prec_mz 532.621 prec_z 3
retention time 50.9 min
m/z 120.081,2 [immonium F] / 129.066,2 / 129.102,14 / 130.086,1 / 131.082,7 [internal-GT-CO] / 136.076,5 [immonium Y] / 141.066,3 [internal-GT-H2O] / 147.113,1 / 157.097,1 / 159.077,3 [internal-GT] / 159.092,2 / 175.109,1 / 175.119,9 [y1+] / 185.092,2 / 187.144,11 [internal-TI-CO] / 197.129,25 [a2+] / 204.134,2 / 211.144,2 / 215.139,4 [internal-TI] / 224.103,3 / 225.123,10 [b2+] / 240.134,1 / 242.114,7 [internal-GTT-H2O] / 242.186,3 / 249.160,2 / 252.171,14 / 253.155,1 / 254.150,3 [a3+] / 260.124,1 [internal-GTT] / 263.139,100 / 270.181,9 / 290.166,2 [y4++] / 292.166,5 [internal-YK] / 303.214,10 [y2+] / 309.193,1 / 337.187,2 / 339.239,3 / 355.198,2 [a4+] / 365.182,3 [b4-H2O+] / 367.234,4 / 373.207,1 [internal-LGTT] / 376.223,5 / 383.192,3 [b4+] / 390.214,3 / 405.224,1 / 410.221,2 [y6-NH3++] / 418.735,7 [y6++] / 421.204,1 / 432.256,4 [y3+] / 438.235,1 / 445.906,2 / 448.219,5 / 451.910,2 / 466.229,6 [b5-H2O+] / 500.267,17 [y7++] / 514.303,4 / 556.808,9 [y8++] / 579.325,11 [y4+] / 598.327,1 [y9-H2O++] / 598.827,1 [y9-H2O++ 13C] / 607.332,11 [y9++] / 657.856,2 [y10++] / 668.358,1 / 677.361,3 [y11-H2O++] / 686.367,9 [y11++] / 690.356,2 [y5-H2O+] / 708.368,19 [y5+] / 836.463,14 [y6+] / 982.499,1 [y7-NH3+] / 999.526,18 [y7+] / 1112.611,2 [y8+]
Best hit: [Gln->pyro-Glu]-QLGTTIYKEFEKR - firm, 99%
Elemental formula: C73H114N18O22
Bond coverage: 11 of 12

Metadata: The analysed material came from Homo sapiens. Recorded for this sample: clinical group: histologically normal; time: fetal; material: liver; extract: basic reversed-phase peptide fractionation; method: basic reversed-phase fractionation, LTQ Orbitrap Elite; fraction: 14. Fragmentation was carried out by HCD.